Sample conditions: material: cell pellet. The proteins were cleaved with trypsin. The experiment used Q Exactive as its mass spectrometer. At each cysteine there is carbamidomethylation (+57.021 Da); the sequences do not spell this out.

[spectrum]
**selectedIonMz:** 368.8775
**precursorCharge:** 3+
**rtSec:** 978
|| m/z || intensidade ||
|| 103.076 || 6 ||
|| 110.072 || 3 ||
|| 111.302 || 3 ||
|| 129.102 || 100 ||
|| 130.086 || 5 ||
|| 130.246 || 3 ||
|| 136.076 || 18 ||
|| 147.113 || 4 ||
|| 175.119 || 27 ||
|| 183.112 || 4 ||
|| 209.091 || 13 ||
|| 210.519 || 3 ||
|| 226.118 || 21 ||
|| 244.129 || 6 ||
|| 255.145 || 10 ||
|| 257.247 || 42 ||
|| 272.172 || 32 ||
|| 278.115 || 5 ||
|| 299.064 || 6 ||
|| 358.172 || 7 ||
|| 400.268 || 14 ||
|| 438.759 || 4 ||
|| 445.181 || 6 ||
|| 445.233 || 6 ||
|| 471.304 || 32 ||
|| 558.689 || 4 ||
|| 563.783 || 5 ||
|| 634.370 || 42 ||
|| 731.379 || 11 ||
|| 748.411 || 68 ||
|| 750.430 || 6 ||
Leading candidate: LDKNYAKPR (99%)
Modifications: none
Elemental formula: C49H81N15O14
Monoisotopic mass: 1103.6087 Da
Mass error: +1.7 ppm
Share of listed intensity explained: 54%
Bonds covered: 7 of 8
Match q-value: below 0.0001
Measured neutral mass: 1103.611 Da
Labelled peaks: {"y1": 175.119, "y2": 272.172, "y3": 400.268, "y4": 471.304, "y5": 634.370, "y6": 748.411, "y7(2+)": 438.759, "y2-NH3": 255.145, "y6-NH3": 731.379, "DK internal": 244.129, "NY internal": 278.115, "DKN internal": 358.172, "Y immonium": 136.076}